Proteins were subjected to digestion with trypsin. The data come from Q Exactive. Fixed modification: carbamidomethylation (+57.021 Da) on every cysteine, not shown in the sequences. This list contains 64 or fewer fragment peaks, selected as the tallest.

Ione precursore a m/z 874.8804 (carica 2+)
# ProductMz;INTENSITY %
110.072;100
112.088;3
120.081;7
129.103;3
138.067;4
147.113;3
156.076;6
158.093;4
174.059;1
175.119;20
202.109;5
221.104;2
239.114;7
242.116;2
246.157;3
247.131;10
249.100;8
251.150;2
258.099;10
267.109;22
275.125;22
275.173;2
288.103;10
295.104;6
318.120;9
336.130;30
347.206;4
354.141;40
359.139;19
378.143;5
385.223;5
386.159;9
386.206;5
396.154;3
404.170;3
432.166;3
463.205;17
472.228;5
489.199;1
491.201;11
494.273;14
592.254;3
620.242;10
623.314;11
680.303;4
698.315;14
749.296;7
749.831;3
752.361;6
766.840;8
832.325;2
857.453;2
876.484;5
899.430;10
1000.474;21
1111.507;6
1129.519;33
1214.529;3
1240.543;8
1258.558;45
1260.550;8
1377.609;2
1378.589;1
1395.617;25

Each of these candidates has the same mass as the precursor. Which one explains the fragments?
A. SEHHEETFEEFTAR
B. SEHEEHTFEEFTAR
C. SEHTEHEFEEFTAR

A = SEHHEETFEEFTAR.

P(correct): 99%
Marked peaks:
  110.072 imm H
  112.088 imm R-NH3
  120.081 imm F
  158.093 y(1)-NH3
  175.119 y(1)
  239.114 int. EH-CO
  246.157 y(2)
  247.131 int. HH-CO
  249.100 int. EH-H2O
  267.109 int. EH
  275.125 int. HH
  336.130 b(3)-H2O
  347.206 y(3)
  354.141 b(3)
  378.143 int. HEE-H2O
  386.159 int. EHH-H2O
  396.154 int. HEE
  404.170 int. EHH
  463.205 a(4)
  491.201 b(4)
  494.273 y(4)
  620.242 b(5)
  623.314 y(5)
  698.315 y(11)^2
  749.296 b(6)
  752.361 y(6)
  766.840 y(12)^2
  832.325 b(7)-H2O
  899.430 y(7)
  1000.474 y(8)
  1111.507 y(9)-H2O
  1129.519 y(9)
  1240.543 y(10)-H2O
  1258.558 y(10)
  1377.609 y(11)-H2O
  1378.589 y(11)-NH3
  1395.617 y(11)